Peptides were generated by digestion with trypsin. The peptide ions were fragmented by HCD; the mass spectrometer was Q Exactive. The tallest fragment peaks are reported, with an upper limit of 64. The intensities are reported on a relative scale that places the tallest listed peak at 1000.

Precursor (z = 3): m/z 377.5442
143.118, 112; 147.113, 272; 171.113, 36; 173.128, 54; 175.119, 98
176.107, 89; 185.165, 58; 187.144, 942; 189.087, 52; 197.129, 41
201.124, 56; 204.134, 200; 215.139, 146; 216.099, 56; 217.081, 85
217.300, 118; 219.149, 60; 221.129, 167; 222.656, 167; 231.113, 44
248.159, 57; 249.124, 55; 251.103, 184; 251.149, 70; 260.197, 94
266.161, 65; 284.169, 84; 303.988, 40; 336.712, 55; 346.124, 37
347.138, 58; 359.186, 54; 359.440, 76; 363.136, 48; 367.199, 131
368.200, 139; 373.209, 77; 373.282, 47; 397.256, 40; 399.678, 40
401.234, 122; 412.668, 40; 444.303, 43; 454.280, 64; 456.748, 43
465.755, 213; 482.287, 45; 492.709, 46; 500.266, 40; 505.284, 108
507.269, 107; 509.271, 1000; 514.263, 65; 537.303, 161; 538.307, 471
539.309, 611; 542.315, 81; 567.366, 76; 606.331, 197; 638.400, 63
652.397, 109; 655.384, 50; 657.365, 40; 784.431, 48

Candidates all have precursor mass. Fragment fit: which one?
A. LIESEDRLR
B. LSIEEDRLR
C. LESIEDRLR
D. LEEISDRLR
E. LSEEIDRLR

E: LSEEIDRLR.

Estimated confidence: 0.99
Fragment assignments:
| m/z | ion |
|---|---|
| 509.27 | y8++ |
| 465.76 | y7++ |
| 222.66 | y3++ |
| 401.23 | y6++ |
| 175.12 | y1+ |
| 514.26 | internal EIDR |
| 201.12 | b2+ |
| 336.71 | y5++ |
| 173.13 | a2+ |
| 655.38 | y5-NH3+ |
| 784.43 | y6-NH3+ |
| 456.75 | y7-H2O++ |
| 444.30 | y3+ |
| 500.27 | y8-H2O++ |
| 346.12 | internal SEE |